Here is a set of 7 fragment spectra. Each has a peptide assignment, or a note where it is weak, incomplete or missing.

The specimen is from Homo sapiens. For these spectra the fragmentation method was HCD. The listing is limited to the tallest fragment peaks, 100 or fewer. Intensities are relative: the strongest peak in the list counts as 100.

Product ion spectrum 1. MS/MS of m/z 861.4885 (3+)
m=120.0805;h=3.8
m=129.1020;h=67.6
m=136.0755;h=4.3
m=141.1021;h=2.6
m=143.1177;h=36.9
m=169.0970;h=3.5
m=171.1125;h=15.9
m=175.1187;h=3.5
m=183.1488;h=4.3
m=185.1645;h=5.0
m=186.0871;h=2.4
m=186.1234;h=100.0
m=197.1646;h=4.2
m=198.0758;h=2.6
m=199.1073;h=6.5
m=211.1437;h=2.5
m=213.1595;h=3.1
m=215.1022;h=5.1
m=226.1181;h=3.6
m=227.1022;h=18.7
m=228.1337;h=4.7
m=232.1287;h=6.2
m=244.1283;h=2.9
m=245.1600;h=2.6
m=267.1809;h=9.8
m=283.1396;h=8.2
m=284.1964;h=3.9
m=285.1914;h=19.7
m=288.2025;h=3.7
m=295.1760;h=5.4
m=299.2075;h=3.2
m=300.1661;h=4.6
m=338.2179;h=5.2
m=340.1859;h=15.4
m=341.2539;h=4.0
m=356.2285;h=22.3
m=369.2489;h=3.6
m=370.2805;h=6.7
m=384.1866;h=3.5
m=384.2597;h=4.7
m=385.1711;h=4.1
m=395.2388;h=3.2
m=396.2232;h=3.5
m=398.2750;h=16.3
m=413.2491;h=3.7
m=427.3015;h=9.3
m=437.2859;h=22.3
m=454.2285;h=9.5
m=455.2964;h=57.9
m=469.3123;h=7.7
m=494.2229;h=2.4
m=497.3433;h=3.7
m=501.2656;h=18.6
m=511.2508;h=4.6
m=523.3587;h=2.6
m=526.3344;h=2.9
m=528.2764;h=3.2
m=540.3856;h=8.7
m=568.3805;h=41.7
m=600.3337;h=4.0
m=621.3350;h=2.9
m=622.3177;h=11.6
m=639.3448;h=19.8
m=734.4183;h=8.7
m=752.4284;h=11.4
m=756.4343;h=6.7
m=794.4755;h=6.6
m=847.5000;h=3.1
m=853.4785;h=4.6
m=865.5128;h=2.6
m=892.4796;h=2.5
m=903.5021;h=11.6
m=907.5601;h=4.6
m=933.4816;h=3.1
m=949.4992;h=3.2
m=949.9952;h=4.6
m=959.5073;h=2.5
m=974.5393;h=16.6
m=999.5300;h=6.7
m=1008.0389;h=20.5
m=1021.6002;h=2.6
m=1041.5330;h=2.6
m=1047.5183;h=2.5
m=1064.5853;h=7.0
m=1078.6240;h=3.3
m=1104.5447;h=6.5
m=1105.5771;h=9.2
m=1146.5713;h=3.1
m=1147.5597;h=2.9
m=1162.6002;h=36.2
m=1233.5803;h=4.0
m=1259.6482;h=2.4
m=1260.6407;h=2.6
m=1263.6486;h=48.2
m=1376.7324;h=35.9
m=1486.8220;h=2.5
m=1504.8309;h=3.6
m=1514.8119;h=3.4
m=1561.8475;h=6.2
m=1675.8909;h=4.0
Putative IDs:
  AVGKVIPELNGKLTGMAFRVPTANV | high
Protein: Glyceraldehyde-3-phosphate dehydrogenase (GAPDH, P04406)
Labelled peaks: 232.13 -> y2 | 501.27 -> y5 | 600.33 -> y6 | 756.43 -> y7 | 903.50 -> y8 | 974.54 -> y9 | 1105.58 -> y10 | 1162.60 -> y11 | 1263.65 -> y12 | 1376.73 -> y13 | 1504.83 -> y14 | 1561.85 -> y15 | 1675.89 -> y16 | 959.51 -> y18 2+ | 1008.04 -> y19 2+ | 1064.59 -> y20 2+ | 171.11 -> b2 | 228.13 -> b3 | 356.23 -> b4 | 455.30 -> b5 | 568.38 -> b6 | 794.48 -> b8 | 907.56 -> b9 | 1021.60 -> b10 | 1078.62 -> b11 | 215.10 -> y2-NH3 | 1486.82 -> y14-H2O | 999.53 -> y19-NH3 2+ | 338.22 -> b4-H2O | 437.29 -> b5-H2O | 143.12 -> a2 | 427.30 -> a5 | 540.39 -> a6 | 183.15 -> int(IP-CO) | 185.16 -> int(VI-CO) | 186.09 -> int(AN) | 186.12 -> int(GK) | 199.11 -> int(PT) | 211.14 -> int(IP) | 213.16 -> int(VI) | 227.10 -> int(PE) | 285.19 -> int(VGK) | 299.21 -> int(GKL) | 300.17 -> int(NGK) | 340.19 -> int(IPE) | 341.25 -> int(KVI) | 384.19 -> int(PTAN) | 384.26 -> int(VGKV) | 398.28 -> int(GKVI) | 413.25 -> int(LNGK) | 454.23 -> int(PELN) | 511.25 -> int(PELNG) | 639.34 -> int(PELNGK) | 120.08 -> F immonium

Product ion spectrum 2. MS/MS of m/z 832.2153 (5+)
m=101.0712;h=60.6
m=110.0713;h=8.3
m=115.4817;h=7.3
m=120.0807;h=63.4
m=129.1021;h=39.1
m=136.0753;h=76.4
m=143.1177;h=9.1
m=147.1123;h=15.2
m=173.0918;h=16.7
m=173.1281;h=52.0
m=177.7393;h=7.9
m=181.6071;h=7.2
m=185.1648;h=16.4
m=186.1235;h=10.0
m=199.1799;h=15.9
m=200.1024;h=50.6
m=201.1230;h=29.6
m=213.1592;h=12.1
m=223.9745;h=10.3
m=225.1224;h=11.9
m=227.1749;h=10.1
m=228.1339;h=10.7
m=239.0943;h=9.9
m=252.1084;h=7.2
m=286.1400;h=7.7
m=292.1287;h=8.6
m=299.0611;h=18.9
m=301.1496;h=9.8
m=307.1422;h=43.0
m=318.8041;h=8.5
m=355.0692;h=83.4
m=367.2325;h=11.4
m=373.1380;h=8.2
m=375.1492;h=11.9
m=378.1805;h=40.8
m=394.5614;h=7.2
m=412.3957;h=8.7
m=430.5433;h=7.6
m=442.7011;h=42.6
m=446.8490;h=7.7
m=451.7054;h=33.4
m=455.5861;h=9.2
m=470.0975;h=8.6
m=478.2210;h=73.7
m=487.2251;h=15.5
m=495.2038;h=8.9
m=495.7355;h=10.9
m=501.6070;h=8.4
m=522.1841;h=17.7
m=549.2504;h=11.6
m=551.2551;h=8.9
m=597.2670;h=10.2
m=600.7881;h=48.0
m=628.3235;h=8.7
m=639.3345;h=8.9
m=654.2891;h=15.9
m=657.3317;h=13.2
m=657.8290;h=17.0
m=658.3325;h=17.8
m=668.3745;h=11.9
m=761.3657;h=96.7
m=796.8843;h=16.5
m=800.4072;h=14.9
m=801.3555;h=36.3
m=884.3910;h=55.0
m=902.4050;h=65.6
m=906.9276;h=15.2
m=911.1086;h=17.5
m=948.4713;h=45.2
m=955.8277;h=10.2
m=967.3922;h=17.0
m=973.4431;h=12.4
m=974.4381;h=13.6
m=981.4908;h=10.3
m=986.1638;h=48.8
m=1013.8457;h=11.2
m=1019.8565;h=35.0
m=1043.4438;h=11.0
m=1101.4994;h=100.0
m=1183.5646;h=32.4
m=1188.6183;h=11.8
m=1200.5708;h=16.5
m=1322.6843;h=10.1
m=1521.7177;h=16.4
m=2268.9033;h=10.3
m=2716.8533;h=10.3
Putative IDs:
  PPMEAAGFTAQVIILN[+0.9840]HPGQISAGYAPVLDC[+57.0215]HTAHIAC[+57.0215]K | low
  PPMEAAGFTAQVIILNHPGQISAGYAPVLDC[+57.0215]HTAHIAC[+57.0215]K selected as M+1 | low
Protein: Elongation factor 1-alpha 1 (EEF1A1, P68104)
Labelled peaks, assuming the first: 147.11 -> y1 | 307.14 -> y2 | 378.18 -> y3 | 628.32 -> y5 | 800.41 -> y7 | 549.25 -> y9 2+ | 1521.72 -> y13 | 761.37 -> y13 2+ | 796.88 -> y14 2+ | 906.93 -> y16 2+ | 1183.56 -> y22 2+ | 911.11 -> y25 3+ | 597.27 -> b6 | 654.29 -> b7 | 801.36 -> b8 | 902.41 -> b9 | 973.44 -> b10 | 1101.50 -> b11 | 1200.57 -> b12 | 129.10 -> y1-H2O | 884.39 -> b9-H2O | 200.10 -> int(AAG) | 292.13 -> int(AGY) | 301.15 -> int(TAQ) | 101.07 -> Q immonium | 110.07 -> H immonium | 120.08 -> F immonium | 136.08 -> Y immonium | 974.44 -> b10 isotope

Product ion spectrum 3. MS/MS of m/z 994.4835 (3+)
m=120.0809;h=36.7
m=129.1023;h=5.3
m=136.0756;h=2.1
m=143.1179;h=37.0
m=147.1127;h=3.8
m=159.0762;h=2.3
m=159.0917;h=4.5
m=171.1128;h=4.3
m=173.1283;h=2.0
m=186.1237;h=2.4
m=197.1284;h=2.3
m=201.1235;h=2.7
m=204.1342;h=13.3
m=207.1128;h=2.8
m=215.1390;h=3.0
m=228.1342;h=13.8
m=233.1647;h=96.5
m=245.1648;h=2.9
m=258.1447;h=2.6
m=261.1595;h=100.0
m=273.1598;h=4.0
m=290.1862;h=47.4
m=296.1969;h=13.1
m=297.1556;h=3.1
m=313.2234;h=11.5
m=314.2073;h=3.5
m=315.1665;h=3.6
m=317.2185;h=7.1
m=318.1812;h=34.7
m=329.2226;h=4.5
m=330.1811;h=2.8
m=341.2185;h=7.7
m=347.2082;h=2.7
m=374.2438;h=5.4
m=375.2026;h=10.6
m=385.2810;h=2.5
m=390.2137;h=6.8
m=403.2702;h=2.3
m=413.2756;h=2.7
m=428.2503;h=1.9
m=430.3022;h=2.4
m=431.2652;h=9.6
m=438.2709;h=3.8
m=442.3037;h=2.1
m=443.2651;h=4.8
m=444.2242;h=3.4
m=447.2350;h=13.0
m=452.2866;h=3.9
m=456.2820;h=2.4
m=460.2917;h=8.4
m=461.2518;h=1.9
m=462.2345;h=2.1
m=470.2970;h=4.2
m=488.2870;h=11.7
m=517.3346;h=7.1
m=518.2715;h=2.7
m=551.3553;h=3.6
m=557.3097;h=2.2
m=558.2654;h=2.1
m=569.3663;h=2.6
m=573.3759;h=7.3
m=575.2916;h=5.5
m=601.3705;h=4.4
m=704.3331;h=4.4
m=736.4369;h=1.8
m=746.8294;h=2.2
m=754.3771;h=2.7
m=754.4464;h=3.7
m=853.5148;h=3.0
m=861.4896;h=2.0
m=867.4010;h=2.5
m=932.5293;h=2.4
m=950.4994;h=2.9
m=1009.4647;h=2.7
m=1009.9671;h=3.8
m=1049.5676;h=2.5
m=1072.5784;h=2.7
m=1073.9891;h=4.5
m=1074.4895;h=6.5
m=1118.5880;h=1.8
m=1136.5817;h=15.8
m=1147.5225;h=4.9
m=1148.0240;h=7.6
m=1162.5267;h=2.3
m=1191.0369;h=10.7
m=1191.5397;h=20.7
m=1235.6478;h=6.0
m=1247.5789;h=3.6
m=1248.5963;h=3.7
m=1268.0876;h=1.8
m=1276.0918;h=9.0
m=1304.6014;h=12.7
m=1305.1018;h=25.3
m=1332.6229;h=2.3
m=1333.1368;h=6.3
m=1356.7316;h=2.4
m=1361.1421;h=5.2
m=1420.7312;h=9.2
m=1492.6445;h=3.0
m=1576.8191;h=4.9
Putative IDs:
  LFIGGLSFETTEESLRN[+0.9840]YYEQWGKL | low
  LFIGGLSFETTEESLRNYYEQ[+0.9840]WGKL | very low
Protein: Heterogeneous nuclear ribonucleoproteins A2/B1 (HNRNPA2B1, P22626)
Labelled peaks, assuming the first: 317.22 -> y3 | 462.23 -> y7 2+ | 1009.46 -> y16 2+ | 1073.99 -> y17 2+ | 1147.52 -> y18 2+ | 1191.04 -> y19 2+ | 1247.58 -> y20 2+ | 1276.09 -> y21 2+ | 1304.60 -> y22 2+ | 1361.14 -> y23 2+ | 261.16 -> b2 | 374.24 -> b3 | 431.27 -> b4 | 488.29 -> b5 | 601.37 -> b6 | 1333.14 -> b22 2+ | 233.16 -> a2 | 403.27 -> a4 | 460.29 -> a5 | 573.38 -> a6 | 143.12 -> int(IG-CO) | 171.11 -> int(IG) | 173.13 -> int(LS-CO) | 186.12 -> int(GK) | 201.12 -> int(LS) | 228.13 -> int(IGG) | 258.14 -> int(GLS) | 315.17 -> int(GGLS) | 318.18 -> int(FIG) | 341.22 -> int(IGGL) | 375.20 -> int(FIGG) | 120.08 -> F immonium | 136.08 -> Y immonium | 159.09 -> W immonium | 1009.97 -> y16 2+ isotope | 1074.49 -> y17 2+ isotope | 1148.02 -> y18 2+ isotope | 1191.54 -> y19 2+ isotope | 1305.10 -> y22 2+ isotope

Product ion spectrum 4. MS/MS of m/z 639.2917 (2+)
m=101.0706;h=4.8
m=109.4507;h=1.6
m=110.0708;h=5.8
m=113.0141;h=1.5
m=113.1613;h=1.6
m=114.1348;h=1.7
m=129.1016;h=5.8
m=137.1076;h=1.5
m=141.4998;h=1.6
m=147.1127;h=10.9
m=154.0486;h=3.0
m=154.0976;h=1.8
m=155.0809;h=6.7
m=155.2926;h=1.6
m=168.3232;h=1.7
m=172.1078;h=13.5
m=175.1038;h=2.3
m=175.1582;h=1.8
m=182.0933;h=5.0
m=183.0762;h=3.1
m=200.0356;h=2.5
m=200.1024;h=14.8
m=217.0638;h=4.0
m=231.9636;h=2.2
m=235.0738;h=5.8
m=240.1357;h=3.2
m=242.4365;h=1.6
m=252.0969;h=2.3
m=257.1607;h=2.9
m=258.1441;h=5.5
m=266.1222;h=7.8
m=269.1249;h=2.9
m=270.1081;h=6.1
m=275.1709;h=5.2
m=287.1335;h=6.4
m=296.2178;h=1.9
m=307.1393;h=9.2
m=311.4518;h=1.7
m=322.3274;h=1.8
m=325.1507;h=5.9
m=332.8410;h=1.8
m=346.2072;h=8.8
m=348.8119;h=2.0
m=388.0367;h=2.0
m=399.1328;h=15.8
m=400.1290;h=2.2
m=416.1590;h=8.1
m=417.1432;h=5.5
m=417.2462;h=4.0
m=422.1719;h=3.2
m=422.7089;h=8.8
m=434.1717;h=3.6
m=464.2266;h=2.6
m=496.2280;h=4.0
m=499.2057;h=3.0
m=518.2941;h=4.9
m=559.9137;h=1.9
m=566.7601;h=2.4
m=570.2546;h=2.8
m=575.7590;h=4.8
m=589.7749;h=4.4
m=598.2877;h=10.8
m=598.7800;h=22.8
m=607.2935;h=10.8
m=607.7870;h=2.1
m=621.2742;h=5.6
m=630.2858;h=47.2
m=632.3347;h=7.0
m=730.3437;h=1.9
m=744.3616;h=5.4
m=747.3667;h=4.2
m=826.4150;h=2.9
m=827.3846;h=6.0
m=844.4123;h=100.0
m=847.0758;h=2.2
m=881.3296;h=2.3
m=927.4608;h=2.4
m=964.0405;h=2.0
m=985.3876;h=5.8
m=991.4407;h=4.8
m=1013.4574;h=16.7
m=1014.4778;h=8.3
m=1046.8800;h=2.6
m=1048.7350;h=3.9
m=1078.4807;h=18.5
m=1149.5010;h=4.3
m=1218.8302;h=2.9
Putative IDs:
  QASM[+15.9949]PDNTAAQK | high
Labelled peaks: 147.11 -> y1 | 275.17 -> y2 | 346.21 -> y3 | 417.25 -> y4 | 518.29 -> y5 | 632.33 -> y6 | 747.37 -> y7 | 844.41 -> y8 | 422.71 -> y8 2+ | 991.44 -> y9 | 496.23 -> y9 2+ | 1078.48 -> y10 | 200.10 -> b2 | 287.13 -> b3 | 434.17 -> b4 | 129.10 -> y1-H2O | 257.16 -> y2-H2O | 258.14 -> y2-NH3 | 730.34 -> y7-NH3 | 826.42 -> y8-H2O | 827.38 -> y8-NH3 | 464.23 -> y9-CH4SO 2+ | 1014.48 -> y10-CH4SO | 182.09 -> b2-H2O | 183.08 -> b2-NH3 | 269.12 -> b3-H2O | 270.11 -> b3-NH3 | 416.16 -> b4-H2O | 417.14 -> b4-NH3 | 985.39 -> b10-H2O | 101.07 -> a1 | 172.11 -> a2 | 607.29 -> p-CH4SO 2+ | 630.29 -> p-H2O 2+ | 217.06 -> int(SM[+15.9949]-H2O) | 235.07 -> int(SM[+15.9949]) | 570.25 -> int(PDNTAA)

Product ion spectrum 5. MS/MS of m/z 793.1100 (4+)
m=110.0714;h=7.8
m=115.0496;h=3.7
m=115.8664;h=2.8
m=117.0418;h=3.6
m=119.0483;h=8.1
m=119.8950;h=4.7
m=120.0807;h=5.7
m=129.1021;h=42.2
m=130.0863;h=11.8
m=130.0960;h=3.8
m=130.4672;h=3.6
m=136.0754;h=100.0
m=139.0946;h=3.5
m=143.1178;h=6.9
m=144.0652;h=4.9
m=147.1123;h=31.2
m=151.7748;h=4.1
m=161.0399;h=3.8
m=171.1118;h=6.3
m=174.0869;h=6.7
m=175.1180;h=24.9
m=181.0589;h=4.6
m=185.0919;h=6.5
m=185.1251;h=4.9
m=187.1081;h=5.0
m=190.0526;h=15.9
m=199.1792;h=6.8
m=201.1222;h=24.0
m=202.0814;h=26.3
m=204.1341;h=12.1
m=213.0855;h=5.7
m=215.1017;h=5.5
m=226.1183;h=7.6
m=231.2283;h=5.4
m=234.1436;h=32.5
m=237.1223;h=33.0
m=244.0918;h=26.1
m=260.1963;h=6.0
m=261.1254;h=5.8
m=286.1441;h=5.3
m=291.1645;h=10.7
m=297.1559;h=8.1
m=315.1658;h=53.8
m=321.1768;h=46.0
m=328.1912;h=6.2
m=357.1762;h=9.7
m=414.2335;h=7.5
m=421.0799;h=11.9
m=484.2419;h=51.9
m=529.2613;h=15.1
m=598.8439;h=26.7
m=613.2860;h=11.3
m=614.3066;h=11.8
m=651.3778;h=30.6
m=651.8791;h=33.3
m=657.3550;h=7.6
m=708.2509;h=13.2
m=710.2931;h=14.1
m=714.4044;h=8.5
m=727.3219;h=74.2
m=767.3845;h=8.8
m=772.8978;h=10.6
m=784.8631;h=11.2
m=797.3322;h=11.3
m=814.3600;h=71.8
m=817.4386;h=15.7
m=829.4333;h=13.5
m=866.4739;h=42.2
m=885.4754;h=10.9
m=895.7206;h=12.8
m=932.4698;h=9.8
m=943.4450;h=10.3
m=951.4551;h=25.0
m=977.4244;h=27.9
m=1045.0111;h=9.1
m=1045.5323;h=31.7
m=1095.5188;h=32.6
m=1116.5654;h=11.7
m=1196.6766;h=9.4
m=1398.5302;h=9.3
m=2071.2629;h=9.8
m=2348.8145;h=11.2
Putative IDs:
  SLVDKPFAAKEDQ[+0.9840]LLC[+57.0215]TDC[+57.0215]YSNEYSSK | medium
  SLVDKPFAAKEDQLLC[+57.0215]TDC[+57.0215]YSNEYSSK selected as M+1 | very low
Protein: Four and a half LIM domains protein 2 (FHL2, Q14192)
Labelled peaks, assuming the first: 147.11 -> y1 | 234.14 -> y2 | 321.18 -> y3 | 484.24 -> y4 | 613.29 -> y5 | 727.32 -> y6 | 814.36 -> y7 | 977.42 -> y8 | 201.12 -> b2 | 129.10 -> y1-H2O | 130.09 -> y1-NH3 | 710.29 -> y6-NH3 | 797.33 -> y7-NH3 | 120.08 -> F immonium | 136.08 -> Y immonium

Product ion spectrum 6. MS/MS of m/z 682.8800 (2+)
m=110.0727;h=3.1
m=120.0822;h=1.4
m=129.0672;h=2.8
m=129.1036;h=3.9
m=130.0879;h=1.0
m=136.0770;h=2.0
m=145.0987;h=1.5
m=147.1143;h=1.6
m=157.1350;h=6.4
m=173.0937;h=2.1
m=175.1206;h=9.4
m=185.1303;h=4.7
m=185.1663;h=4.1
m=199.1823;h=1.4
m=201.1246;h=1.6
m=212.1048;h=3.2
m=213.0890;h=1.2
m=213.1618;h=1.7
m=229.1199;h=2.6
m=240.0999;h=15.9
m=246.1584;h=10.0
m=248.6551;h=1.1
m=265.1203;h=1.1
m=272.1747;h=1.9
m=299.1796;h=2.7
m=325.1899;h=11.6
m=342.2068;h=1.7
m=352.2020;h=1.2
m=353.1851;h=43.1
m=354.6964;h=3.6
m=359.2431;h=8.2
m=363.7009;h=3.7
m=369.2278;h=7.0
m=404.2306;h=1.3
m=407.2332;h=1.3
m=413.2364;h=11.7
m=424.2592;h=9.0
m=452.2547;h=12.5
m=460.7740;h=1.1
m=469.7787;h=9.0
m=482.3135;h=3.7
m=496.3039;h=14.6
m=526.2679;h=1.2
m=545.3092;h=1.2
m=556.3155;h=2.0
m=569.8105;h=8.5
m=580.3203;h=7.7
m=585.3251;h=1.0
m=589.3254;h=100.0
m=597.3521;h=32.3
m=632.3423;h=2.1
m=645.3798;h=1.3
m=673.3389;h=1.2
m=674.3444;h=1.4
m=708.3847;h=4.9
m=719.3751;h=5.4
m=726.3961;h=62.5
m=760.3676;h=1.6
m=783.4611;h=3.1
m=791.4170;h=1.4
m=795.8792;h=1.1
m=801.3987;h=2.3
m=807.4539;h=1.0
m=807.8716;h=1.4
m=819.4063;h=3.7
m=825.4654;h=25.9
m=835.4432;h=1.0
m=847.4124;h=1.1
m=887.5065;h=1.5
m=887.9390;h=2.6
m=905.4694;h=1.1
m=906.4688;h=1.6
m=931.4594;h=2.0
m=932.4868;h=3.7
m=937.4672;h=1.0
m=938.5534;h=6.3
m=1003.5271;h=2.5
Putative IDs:
  [+42.0106]-KQQLVETHLAR | fairly high
Protein: Amyloid beta precursor like protein 2 (APLP2, Q06481)
Labelled peaks: 175.12 -> y1 | 246.16 -> y2 | 359.24 -> y3 | 496.30 -> y4 | 597.35 -> y5 | 299.18 -> y5 2+ | 726.40 -> y6 | 363.70 -> y6 2+ | 825.47 -> y7 | 413.24 -> y7 2+ | 938.55 -> y8 | 469.78 -> y8 2+ | 580.32 -> y5-NH3 | 708.38 -> y6-H2O | 354.70 -> y6-H2O 2+ | 807.45 -> y7-H2O | 404.23 -> y7-H2O 2+ | 460.77 -> y8-H2O 2+ | 589.33 -> y10-NH3 2+ | 157.14 -> int(LA-CO) | 185.13 -> int(LA) | 185.17 -> int(LV-CO) | 201.12 -> int(VE-CO) | 213.16 -> int(LV) | 229.12 -> int(VE) | 342.21 -> int(LVE) | 352.20 -> int(THL) | 110.07 -> H immonium

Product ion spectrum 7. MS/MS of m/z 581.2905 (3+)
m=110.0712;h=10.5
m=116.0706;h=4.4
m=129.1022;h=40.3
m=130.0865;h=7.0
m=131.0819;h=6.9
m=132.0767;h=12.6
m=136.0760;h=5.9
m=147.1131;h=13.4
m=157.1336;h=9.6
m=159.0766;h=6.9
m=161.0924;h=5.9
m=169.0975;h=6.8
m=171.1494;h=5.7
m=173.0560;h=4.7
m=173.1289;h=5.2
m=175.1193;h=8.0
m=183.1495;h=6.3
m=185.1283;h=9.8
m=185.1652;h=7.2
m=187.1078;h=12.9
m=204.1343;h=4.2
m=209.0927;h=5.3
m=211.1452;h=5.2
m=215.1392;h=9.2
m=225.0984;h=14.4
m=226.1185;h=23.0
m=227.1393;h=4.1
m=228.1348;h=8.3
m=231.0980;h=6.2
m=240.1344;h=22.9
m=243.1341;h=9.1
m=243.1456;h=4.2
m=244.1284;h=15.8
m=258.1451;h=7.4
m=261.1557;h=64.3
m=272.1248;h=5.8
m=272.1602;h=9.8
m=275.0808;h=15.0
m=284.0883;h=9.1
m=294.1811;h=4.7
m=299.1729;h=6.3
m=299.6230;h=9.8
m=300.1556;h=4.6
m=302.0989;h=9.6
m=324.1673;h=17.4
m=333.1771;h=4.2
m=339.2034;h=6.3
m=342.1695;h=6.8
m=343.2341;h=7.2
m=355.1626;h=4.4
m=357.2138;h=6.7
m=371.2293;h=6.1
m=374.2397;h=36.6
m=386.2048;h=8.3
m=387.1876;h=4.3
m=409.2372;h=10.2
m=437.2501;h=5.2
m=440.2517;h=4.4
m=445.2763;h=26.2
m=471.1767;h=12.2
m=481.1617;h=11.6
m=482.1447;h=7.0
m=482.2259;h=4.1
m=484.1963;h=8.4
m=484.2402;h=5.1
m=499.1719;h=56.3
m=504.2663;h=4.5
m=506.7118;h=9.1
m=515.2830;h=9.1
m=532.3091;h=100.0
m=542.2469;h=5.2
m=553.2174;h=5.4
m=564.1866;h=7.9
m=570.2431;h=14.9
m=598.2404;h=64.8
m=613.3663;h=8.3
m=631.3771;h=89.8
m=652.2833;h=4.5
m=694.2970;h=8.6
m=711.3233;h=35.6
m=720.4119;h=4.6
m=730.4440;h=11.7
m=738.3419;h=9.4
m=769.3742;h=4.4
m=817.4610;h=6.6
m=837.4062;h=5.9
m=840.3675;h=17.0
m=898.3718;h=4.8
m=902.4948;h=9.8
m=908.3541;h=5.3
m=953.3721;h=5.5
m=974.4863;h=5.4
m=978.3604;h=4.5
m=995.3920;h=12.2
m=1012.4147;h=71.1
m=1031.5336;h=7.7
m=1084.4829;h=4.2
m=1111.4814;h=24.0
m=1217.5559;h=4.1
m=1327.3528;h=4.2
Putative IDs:
  NC[+57.0215]SHVIEGDVVSALNK | high
Protein: LIM and senescent cell antigen-like-containing domain protein 2 (LIMS2, Q7Z4I7)
Labelled peaks: 147.11 -> y1 | 261.16 -> y2 | 131.08 -> y2 2+ | 374.24 -> y3 | 445.28 -> y4 | 532.31 -> y5 | 631.38 -> y6 | 730.44 -> y7 | 902.49 -> y9 | 1031.53 -> y10 | 275.08 -> b2 | 499.17 -> b4 | 598.24 -> b5 | 299.62 -> b5 2+ | 711.32 -> b6 | 840.37 -> b7 | 1012.41 -> b9 | 506.71 -> b9 2+ | 1111.48 -> b10 | 129.10 -> y1-H2O | 130.09 -> y1-NH3 | 243.15 -> y2-H2O | 244.13 -> y2-NH3 | 357.21 -> y3-NH3 | 515.28 -> y5-NH3 | 258.15 -> y5-NH3 2+ | 613.37 -> y6-H2O | 481.16 -> b4-H2O | 482.14 -> b4-NH3 | 694.30 -> b6-NH3 | 995.39 -> b9-NH3 | 471.18 -> a4 | 570.24 -> a5 | 157.13 -> int(AL-CO) | 159.08 -> int(SA) | 169.10 -> int(VS-H2O) | 173.06 -> int(GD) | 185.13 -> int(AL) | 187.11 -> int(VS) | 215.14 -> int(IE-CO) | 225.10 -> int(SH) | 228.13 -> int(LN) | 243.13 -> int(IE) | 272.12 -> int(GDV) | 272.16 -> int(SAL) | 284.09 -> int(EGD-H2O) | 299.17 -> int(ALN) | 300.16 -> int(IEG) | 302.10 -> int(EGD) | 324.17 -> int(SHV) | 371.23 -> int(VSAL) | 386.20 -> int(SALN) | 437.25 -> int(SHVI) | 484.20 -> int(C[+57.0215]SHV) | 110.07 -> H immonium